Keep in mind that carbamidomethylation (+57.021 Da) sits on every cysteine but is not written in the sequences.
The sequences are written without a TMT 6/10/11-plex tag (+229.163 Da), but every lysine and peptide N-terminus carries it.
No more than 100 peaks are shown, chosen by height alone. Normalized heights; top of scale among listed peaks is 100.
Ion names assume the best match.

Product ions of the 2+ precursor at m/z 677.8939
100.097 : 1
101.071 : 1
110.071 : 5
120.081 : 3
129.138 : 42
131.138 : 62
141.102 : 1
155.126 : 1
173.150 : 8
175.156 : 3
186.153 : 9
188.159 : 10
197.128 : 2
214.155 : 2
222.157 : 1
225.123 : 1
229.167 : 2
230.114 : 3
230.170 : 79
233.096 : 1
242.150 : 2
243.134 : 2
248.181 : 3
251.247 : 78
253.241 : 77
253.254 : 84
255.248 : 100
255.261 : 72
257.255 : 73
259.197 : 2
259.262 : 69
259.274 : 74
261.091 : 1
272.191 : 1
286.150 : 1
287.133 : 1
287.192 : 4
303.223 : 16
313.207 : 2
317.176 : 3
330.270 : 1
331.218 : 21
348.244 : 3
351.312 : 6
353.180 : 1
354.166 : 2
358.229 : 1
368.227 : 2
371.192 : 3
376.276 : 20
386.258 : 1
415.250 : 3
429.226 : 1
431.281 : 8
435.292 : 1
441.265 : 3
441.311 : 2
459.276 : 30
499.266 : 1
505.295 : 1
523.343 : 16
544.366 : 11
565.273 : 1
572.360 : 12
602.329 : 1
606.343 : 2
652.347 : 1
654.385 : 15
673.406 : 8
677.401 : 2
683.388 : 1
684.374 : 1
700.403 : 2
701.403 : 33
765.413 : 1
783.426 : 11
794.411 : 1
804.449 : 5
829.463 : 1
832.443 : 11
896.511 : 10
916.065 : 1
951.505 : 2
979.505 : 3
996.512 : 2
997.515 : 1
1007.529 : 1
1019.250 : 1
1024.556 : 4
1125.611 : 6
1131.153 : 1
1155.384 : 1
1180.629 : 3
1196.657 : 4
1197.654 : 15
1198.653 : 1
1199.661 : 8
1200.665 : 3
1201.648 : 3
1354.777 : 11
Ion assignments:
376.276,y1 +K
523.343,y2 +F
654.385,y3 +M
783.426,y4 +E
896.511,y5 +L
331.218,b1 +T
459.276,b2 +Q
572.360,b3 +L
701.403,b4 +E
832.443,b5 +M
979.505,b6 +F
765.413,y4-H2O
441.265,b2-H2O
683.388,b4-H2O
684.374,b4-NH3
303.223,a1
431.281,a2
544.366,a3
673.406,a4
804.449,a5
1354.777,precursor
353.180,QLE-H2O internal
371.192,QLE internal
101.071,Imm-Q
120.081,Imm-F
230.170,whole tag
129.138,reporter ion
131.138,reporter ion
Candidate sequences:
- TQLEMFK [confident]
Modifications: only the fixed ones | Calculated mass: 1353.7732 Da | Precursor mass error: +0.0 ppm | Explained intensity: 36% | Bond coverage: 6 of 6 | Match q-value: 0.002 | Species: Mytilus galloprovincialis | Measured neutral mass: 1353.773 Da | Order taken from the database: none

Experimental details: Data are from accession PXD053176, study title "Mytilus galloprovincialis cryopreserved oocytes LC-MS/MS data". This sample is of Mytilus galloprovincialis origin. Protein extraction, acetone precipitation, TCEP reduction, iodoacetamide alkylation, trypsin digestion, TMT10plex labelling, multiplexing and pre-fractionation into 8 fractions; LC-ESI-MS/MS on an LTQ Orbitrap Elite. Sample conditions: material: oocytes; multiplexed conditions: seawater control, DMSO 1.5 M, ethylene glycol 1.5 M, each cryoprotectant with flash freezing or monitored slow freezing; fraction: 6. Protein cleavage by trypsin. These spectra were measured on LTQ Orbitrap Elite.